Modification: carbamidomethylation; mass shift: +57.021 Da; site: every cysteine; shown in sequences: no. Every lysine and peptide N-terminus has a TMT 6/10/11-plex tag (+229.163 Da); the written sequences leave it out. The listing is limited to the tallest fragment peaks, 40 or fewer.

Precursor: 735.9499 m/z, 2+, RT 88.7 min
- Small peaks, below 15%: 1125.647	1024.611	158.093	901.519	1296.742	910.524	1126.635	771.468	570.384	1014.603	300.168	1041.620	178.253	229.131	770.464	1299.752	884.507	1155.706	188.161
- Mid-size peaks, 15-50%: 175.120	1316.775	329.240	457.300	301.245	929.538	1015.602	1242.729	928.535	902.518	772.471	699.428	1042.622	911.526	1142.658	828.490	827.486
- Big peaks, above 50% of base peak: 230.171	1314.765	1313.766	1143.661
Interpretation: VQIEAGTIIAAR - 99%
Modifications: only the fixed ones | Molecular formula: C62[13C]4H116N17[15N]O19 | Monoisotopic mass: 1469.8769 Da | Error: +5.7 ppm | Explained intensity: 48% | Cleavages seen: 9 of 11 | Taxon: Desulfitobacterium hafniense | Precursor neutral mass: 1469.885 Da | Order not fixed by the main ion series: I9-A11
Marked peaks: cleaved tag = 230.171, y1 = 175.120, b1 = 329.240, b2 = 457.300, a1 = 301.245, b7 = 928.535, y8 = 772.471, b4 = 699.428, y11 = 1142.658, b6 isotope = 828.490, b6 = 827.486, y1-NH3 = 158.093, y9 = 901.519, b7-H2O = 910.524, b3 = 570.384, y10 = 1014.603, y3-NH3 = 300.168, b8 = 1041.620, y2-NH3 = 229.131, b5 = 770.464

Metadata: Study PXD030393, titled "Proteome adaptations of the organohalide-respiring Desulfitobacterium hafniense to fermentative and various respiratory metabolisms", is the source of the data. Derived from Desulfitobacterium hafniense DCB-2. Sample conditions: strain: DCB-2; material: cells; extract: OFF-Gel peptide fraction; fraction: 06. Proteins were subjected to digestion with trypsin. Instrument: Orbitrap Fusion Lumos, HCD.